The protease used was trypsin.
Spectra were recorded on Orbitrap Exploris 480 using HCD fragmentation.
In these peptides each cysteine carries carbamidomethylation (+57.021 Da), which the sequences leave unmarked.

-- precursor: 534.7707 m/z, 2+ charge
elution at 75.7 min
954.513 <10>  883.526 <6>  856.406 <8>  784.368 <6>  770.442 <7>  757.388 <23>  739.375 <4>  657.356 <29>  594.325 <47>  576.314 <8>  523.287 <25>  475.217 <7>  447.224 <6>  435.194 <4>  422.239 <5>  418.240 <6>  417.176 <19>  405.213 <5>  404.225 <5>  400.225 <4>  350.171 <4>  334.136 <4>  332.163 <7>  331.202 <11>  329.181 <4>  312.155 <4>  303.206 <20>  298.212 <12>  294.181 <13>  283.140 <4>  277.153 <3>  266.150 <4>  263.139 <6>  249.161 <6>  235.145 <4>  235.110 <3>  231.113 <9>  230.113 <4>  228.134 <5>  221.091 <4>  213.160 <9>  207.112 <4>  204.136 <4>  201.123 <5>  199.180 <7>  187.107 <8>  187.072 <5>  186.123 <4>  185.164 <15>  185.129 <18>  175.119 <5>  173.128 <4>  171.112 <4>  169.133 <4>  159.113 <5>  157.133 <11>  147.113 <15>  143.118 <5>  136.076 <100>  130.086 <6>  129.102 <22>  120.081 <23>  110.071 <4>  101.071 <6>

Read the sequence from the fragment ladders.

The precursor sits at m/z 534.7707 with charge 2+, so the neutral mass is 1067.527 Da.

The y ladder begins at 19.018 (water plus a proton) and is read from the C-terminus:
y1 147.113: +128.095 = K
y2 294.181: +147.068 = F
y3 422.239: +128.058 = Q
y4 523.287: +101.048 = T
y5 594.325: +71.038 = A
y6 757.388: +163.063 = Y
Taking the last y ion from MH+ leaves 311.15 = a gap that this step does not resolve

Stepping through the b ions from the N-terminus, beginning from a proton (1.007):
b? 312.155: +311.148 = a gap that this step does not resolve
b? 475.217: +163.062 = Y

What the steps support is [311.148 Da]YATQFK; they leave the rest open.

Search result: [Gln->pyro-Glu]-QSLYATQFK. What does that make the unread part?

[Gln->pyro-Glu]-QSL accounts for the 311.148 gap (calc. 311.148).
Peptide mass: 1067.529 Da (calculated).

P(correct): 0.99
Fragment annotation: 101.071 [imm. Q] | 120.081 [imm. F] | 129.102 [y1-H2O] | 130.086 [y1-NH3] | 136.076 [imm. Y] | 147.113 [y1] | 173.128 [int. SL-CO] | 201.123 [int. SL] | 207.112 [int. YA-CO] | 230.113 [int. TQ] | 235.110 [int. YA] | 277.153 [y2-NH3] | 294.181 [y2] | 312.155 [b3] | 405.213 [y3-NH3] | 422.239 [y3] | 447.224 [a4] | 475.217 [b4] | 523.287 [y4] | 576.314 [y5-H2O] | 594.325 [y5] | 739.375 [y6-H2O] | 757.388 [y6]
Looks chimeric with: LALLPENIGK (2+, m/z 534.33): 185.129 [b2] | 204.136 [y2] | 298.212 [b3] | 657.356 [y6] | 770.442 [y7] | 883.526 [y8]